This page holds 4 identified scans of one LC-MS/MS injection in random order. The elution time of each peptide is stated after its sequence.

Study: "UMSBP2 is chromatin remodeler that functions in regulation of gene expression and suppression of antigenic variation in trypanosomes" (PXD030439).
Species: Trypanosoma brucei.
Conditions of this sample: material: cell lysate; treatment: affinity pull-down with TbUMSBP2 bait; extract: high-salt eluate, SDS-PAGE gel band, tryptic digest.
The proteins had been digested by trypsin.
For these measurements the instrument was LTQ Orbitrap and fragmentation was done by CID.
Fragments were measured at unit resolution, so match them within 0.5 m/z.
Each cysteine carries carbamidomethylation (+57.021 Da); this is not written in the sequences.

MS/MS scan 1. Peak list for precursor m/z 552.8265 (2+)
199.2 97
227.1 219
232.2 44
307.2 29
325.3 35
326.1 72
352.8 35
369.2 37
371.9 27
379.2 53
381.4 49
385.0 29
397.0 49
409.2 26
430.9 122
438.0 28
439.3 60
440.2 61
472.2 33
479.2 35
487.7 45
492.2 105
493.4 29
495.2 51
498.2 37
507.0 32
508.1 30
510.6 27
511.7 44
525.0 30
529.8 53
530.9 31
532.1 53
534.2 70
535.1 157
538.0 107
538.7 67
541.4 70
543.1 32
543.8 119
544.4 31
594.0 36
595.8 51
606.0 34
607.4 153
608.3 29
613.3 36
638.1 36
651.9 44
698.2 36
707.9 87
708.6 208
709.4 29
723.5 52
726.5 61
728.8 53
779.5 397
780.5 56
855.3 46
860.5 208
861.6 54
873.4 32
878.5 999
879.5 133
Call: IIVATDIFGR
Confidence in the match: 0.99
Alternatives: none close
Fragment matches: 199.2 -> a2; 227.1 -> b2; 232.2 -> y2; 326.1 -> b3; 430.9 -> y8-H2O²⁺; 492.2 -> y4; 493.4 -> y4 iso1; 543.8 -> parent-H2O²⁺; 607.4 -> y5; 608.3 -> y5 iso1; 613.3 -> b6; 708.6 -> y6 or b7-H2O; 726.5 -> b7; 779.5 -> y7; 780.5 -> y7 iso1; 860.5 -> y8-H2O; 873.4 -> b8; 878.5 -> y8; 879.5 -> y8 iso1
RT (min): 34.9

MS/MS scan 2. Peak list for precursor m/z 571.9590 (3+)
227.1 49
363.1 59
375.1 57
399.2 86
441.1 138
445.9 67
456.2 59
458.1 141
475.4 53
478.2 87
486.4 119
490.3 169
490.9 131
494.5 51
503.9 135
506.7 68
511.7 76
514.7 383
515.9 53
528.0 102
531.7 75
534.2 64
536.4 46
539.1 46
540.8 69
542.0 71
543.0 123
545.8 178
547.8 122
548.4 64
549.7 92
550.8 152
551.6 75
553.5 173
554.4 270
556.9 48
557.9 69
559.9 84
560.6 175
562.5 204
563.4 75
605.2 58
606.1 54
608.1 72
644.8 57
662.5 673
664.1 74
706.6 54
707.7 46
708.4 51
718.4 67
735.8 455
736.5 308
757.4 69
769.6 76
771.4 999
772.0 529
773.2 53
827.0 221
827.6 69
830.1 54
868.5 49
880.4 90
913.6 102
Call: ATAFNDDVPALISSHR
Confidence in the match: 0.99
Alternatives: none close
Fragment matches: 399.2 -> y3; 441.1 -> y8²⁺; 486.4 -> y4; 490.3 -> y9²⁺; 514.7 -> y14³⁺; 547.8 -> y10²⁺; 662.5 -> y12²⁺; 735.8 -> y13²⁺; 771.4 -> y14²⁺; 880.4 -> y8
RT (min): 31.5

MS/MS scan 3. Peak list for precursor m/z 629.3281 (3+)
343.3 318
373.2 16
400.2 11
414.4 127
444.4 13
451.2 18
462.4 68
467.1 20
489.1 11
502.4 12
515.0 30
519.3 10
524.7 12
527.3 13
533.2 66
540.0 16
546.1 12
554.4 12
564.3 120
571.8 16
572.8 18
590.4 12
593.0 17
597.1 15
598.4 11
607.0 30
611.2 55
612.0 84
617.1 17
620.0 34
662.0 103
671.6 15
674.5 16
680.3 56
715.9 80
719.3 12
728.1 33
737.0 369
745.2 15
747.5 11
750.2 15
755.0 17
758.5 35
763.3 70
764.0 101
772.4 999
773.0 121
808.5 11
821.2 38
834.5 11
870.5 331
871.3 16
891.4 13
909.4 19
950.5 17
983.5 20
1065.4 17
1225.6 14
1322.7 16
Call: HAGNALPFQEFM[Oxidation]IAPVK
Confidence in the match: 0.99
Alternatives: none close
Fragment matches: 343.3 -> y3; 414.4 -> y4; 533.2 -> b10²⁺; 564.3 -> b6; 607.0 -> b11²⁺; 662.0 -> y11²⁺; 680.3 -> b12²⁺; 728.1 -> b13-H2O²⁺; 737.0 -> b13²⁺; 763.3 -> b14-H2O²⁺; 772.4 -> b14²⁺; 870.5 -> b16²⁺
RT (min): 35.7

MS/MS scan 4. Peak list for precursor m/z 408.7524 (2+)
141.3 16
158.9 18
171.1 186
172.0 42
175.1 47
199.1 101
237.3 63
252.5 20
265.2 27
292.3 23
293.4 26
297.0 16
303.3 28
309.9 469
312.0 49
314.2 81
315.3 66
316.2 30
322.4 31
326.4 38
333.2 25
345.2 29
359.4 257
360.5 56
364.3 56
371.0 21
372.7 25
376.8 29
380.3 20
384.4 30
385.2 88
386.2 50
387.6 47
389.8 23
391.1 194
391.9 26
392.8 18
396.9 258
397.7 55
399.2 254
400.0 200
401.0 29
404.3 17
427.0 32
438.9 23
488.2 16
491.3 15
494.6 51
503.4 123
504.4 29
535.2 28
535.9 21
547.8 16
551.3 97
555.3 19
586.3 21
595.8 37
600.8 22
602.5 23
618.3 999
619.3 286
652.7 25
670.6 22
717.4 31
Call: VVDVTKR
Confidence in the match: 0.99
Alternatives: none close
Fragment matches: 171.1 -> a2; 175.1 -> y1; 199.1 -> b2; 303.3 -> y2; 309.9 -> y5²⁺; 314.2 -> b3; 359.4 -> y6²⁺; 385.2 -> a4; 400.0 -> parent-H2O²⁺; 404.3 -> y3; 503.4 -> y4; 504.4 -> y4 iso1; 618.3 -> y5; 619.3 -> y5 iso1; 717.4 -> y6
RT (min): 14.6